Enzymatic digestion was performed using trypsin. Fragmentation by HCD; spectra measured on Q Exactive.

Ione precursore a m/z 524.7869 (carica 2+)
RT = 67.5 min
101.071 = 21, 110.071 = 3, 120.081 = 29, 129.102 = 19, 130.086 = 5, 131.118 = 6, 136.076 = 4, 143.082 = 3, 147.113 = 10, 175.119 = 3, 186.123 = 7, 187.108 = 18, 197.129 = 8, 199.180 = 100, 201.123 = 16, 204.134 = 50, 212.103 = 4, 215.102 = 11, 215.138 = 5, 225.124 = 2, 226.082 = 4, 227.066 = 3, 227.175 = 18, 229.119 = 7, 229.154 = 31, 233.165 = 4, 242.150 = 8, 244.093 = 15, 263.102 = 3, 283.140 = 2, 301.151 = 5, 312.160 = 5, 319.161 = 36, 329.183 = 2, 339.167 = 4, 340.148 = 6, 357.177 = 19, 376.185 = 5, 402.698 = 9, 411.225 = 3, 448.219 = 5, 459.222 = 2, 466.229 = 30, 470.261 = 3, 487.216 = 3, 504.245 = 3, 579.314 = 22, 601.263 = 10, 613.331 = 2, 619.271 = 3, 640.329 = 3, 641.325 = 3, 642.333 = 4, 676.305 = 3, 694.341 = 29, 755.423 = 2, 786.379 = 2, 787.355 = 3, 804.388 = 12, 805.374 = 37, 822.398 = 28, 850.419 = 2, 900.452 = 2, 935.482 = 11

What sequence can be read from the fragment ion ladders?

Precursor m/z = 524.7869, charge = 2+, neutral mass = 1047.559 Da.

y ladder (C-terminus first), start = water + proton (19.018):
y1 147.113: +128.095 = K
y2 204.134: +57.021 = G
y3 319.161: +115.027 = possibly D
y4 466.229: +147.068 = F
y5 579.314: +113.085 = L/I
y6 694.341: +115.027 = D
y7 822.398: +128.057 = Q
y8 935.482: +113.084 = L/I
From the end of the y ladder to the whole peptide (MH+): 113.08 = L/I

b ladder, read from the N-terminal end, beginning with a proton (1.007):
b2 227.175: +226.168 = possibly L/I + L/I
b4 470.261: +243.086 = maybe D + Q, or E + N, or G + W; order not shown

Reading, N- to C-terminus: LLQDLF[115.027]GK (unresolved stretches are given as masses). L stands for leucine or isoleucine, which have the same mass.

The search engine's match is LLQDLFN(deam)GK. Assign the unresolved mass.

115.027 Da is N(deam), whose residues add up to 115.027.
The whole peptide comes to 1047.560 Da, against 1047.559 measured.

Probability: 99%
Identified fragments:
* 101.07 = Imm-Q
* 120.08 = Imm-F
* 129.10 = y1-H2O+
* 130.09 = y1-NH3+
* 147.11 = y1+
* 186.12 = y2-H2O+
* 187.11 = y2-NH3+
* 199.18 = a2+
* 201.12 = int. DL-CO
* 204.13 = y2+
* 227.18 = b2+
* 229.12 = int. DL
* 242.15 = int. LQ
* 244.09 = int. QD
* 263.10 = int. FN(deam)
* 301.15 = y3-H2O+
* 319.16 = y3+
* 357.18 = int. LQD
* 376.19 = int. DLF
* 402.70 = y7-H2O++
* 448.22 = y4-H2O+
* 466.23 = y4+
* 470.26 = b4+
* 504.25 = int. QDLF
* 579.31 = y5+
* 694.34 = y6+
* 804.39 = y7-H2O+
* 805.37 = y7-NH3+
* 822.40 = y7+
* 935.48 = y8+